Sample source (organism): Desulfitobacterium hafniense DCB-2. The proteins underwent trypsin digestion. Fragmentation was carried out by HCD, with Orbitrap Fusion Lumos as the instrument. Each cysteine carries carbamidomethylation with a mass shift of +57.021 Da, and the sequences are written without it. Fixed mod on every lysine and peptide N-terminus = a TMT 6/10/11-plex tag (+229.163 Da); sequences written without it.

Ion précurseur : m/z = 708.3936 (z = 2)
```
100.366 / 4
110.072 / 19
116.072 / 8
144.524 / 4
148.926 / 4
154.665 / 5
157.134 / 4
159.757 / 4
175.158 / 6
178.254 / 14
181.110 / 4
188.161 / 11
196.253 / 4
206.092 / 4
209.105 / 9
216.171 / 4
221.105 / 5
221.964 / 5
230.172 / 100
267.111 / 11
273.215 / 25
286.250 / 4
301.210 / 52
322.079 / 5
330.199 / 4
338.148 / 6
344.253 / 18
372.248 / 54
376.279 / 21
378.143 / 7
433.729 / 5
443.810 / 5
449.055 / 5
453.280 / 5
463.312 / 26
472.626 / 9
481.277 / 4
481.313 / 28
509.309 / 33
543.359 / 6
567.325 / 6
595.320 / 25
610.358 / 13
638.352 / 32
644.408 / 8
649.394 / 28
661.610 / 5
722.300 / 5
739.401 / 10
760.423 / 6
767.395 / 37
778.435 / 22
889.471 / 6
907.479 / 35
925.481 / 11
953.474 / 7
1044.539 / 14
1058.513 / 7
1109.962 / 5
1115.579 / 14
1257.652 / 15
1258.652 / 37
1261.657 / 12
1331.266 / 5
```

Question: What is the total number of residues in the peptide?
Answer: It contains 8 residues.

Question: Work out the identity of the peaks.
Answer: 376.28 = y1 +K | 463.31 = y2 +S | 649.39 = y3 +W | 778.44 = y4 +E | 907.48 = y5 +E | 1044.54 = y6 +H | 1115.58 = y7 +A | 301.21 = b1 +A | 372.25 = b2 +A | 509.31 = b3 +H | 638.35 = b4 +E | 767.40 = b5 +E | 953.47 = b6 +W | 760.42 = y4-H2O | 889.47 = y5-H2O | 273.22 = a1 | 344.25 = a2 | 481.31 = a3 | 610.36 = a4 | 739.40 = a5 | 925.48 = a6 | 181.11 = int(AH-CO) | 209.11 = int(AH) | 267.11 = int(HE) | 338.15 = int(AHE) | 110.07 = imm. H | 230.17 = cleaved tag

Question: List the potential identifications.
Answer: AAHEEWSK
Match confidence: secure

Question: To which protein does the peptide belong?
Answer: Flagellar assembly protein FliH (Dhaf_4148, B8FTR4), residues 169 to 176.

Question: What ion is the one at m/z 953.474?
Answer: For m/z 953.474, the assignment is b6: the first 6 residues (AAHEEW), charge 1+.

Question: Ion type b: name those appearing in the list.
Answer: b1, b2, b3, b4, b5 and b6.

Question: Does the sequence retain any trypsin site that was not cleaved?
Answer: Count: 0.